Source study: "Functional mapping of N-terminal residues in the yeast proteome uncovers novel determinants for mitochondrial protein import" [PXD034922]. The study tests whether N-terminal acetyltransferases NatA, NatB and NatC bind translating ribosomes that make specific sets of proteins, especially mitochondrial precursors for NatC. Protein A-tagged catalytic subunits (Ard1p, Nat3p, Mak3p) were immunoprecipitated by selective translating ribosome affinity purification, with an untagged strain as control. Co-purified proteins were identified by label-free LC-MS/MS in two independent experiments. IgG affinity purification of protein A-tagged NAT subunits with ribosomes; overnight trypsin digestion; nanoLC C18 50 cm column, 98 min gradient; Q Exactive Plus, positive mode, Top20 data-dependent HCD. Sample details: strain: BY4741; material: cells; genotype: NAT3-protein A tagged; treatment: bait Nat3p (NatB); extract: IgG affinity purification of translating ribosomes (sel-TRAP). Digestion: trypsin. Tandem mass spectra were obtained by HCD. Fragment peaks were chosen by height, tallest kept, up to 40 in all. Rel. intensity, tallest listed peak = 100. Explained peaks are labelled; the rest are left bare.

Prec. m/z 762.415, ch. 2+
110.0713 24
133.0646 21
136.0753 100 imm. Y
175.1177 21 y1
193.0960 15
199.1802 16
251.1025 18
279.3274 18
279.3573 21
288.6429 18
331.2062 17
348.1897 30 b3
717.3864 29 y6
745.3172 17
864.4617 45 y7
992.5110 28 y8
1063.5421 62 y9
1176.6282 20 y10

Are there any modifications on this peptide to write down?
Negative.

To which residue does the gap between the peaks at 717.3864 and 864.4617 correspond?
The difference is 147.0753, which corresponds to phenylalanine (F), residue mass 147.0684.

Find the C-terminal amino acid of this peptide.
It is arginine (R).

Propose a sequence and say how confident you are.
LAYLAQFVSQIDR (99%)

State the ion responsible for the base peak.
m/z 136.0753 is identified as imm. Y, representing the immonium ion of tyrosine.

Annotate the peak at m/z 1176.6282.
Peak m/z 1176.6282 -> y10: the last 10 residues (LAQFVSQIDR), charge 1+.

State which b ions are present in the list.
b3.